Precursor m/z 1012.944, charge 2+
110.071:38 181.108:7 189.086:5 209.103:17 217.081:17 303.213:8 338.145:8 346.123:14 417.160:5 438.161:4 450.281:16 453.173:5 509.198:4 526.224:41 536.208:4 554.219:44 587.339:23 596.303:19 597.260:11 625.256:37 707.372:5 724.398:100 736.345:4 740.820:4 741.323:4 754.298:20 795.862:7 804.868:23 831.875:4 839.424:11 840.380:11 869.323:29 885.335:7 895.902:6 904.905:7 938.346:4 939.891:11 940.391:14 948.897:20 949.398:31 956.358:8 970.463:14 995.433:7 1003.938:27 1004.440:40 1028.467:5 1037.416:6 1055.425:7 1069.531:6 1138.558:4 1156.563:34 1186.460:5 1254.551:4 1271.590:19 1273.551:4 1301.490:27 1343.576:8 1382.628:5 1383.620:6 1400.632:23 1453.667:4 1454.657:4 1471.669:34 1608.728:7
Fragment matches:
| m/z | ion |
|---|---|
| 303.213 | y2 +RK |
| 450.281 | y3 +F |
| 587.339 | y4 +H |
| 724.398 | y5 +H |
| 839.424 | y6 +D |
| 970.463 | y7 +M |
| 1069.531 | y8 +V |
| 1156.563 | y9 +S |
| 1271.590 | y10 +D |
| 1400.632 | y11 +E |
| 1471.669 | y12 +A |
| 736.345 | y12++ |
| 1608.728 | y13 +H |
| 804.868 | y13++ |
| 840.380 | y14++ +A |
| 904.905 | y15++ +E |
| 217.081 | b2 +SE |
| 346.123 | b3 +E |
| 417.160 | b4 +A |
| 554.219 | b5 +H |
| 625.256 | b6 +A |
| 754.298 | b7 +E |
| 869.323 | b8 +D |
| 956.358 | b9 +S |
| 1055.425 | b10 +V |
| 1186.460 | b11 +M |
| 1301.490 | b12 +D |
| 939.891 | b16++ |
| 707.372 | y5-NH3 |
| 1138.558 | y9-H2O |
| 1382.628 | y11-H2O |
| 1453.667 | y12-H2O |
| 795.862 | y13-H2O++ |
| 831.875 | y14-NH3++ |
| 895.902 | y15-H2O++ |
| 536.208 | b5-H2O |
| 938.346 | b9-H2O |
| 1037.416 | b10-H2O |
| 189.086 | a2 |
| 526.224 | a5 |
| 597.260 | a6 |
| 1003.938 | parent-H2O++ |
| 1004.440 | parent-NH3++ |
| 181.108 | internal AH-CO |
| 209.103 | internal AH |
| 338.145 | internal EAH |
| 453.173 | internal HAED |
| 110.071 | imm(H) |
| 940.391 | b16++ isotope |
| 1383.620 | y11-H2O isotope |
Assignment: SEEAHAEDSVMDHHFRK [firm]
Elemental formula: C84H125N27O30S | Explained intensity: 87% | From protein: SERPINE1 mRNA-binding protein 1 (SERBP1, Q8NC51)

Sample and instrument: Organism of origin: Homo sapiens. Cleavage enzyme: trypsin. Spectra were acquired by HCD fragmentation.